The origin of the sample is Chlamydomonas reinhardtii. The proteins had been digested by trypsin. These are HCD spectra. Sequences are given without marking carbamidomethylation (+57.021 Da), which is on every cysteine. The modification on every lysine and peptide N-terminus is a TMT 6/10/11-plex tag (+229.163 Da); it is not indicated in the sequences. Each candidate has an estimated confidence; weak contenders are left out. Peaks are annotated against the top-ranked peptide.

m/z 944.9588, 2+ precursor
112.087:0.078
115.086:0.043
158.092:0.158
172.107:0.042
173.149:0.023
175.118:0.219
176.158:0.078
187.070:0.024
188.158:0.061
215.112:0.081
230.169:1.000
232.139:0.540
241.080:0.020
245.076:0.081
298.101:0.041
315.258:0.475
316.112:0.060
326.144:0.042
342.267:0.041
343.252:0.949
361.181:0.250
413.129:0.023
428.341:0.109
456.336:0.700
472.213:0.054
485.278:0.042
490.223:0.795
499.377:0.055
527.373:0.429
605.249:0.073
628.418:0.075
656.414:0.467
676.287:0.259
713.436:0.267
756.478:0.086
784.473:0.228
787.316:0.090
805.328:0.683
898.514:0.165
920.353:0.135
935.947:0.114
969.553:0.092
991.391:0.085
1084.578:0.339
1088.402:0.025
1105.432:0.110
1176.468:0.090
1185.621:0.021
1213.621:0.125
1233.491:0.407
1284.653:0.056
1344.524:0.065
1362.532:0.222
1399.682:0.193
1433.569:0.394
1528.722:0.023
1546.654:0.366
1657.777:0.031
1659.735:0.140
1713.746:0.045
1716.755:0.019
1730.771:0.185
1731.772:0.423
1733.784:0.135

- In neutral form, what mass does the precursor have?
  The expression (m/z − 1.00728) × 2 evaluates to 1887.903 Da.

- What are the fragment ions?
  112.087 is imm. R-NH3 | 158.092 is y1-NH3 | 175.118 is y1 | 187.070 is int EG | 215.112 is y2-NH3 | 230.169 is cleaved tag | 232.139 is y2 | 245.076 is int DE | 298.101 is int ADE-H2O | 315.258 is a1 | 316.112 is int ADE | 343.252 is b1 | 361.181 is y3 | 428.341 is a2 | 456.336 is b2 | 472.213 is y4-H2O | 490.223 is y4 | 499.377 is a3 | 527.373 is b3 | 605.249 is y5 | 628.418 is a4 | 656.414 is b4 | 676.287 is y6 | 713.436 is b5 | 756.478 is a6 | 784.473 is b6 | 787.316 is y7-H2O | 805.328 is y7 | 898.514 is b7 | 920.353 is y8 | 935.947 is prec-H2O 2+ | 969.553 is b8 | 991.391 is y9 | 1084.578 is b9 | 1088.402 is y10-NH3 | 1105.432 is y10 | 1176.468 is y11 | 1185.621 is a10 | 1213.621 is b10 | 1233.491 is y12 | 1284.653 is b11 | 1344.524 is y13-H2O | 1362.532 is y13 | 1399.682 is b12 | 1433.569 is y14 | 1528.722 is b13 | 1546.654 is y15 | 1657.777 is b14

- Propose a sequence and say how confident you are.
  LLAEGANADEADEEGR
Estimated confidence: 0.99

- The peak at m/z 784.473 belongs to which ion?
  At m/z 784.473: b6, corresponding to the first 6 residues (LLAEGA), charge 1+.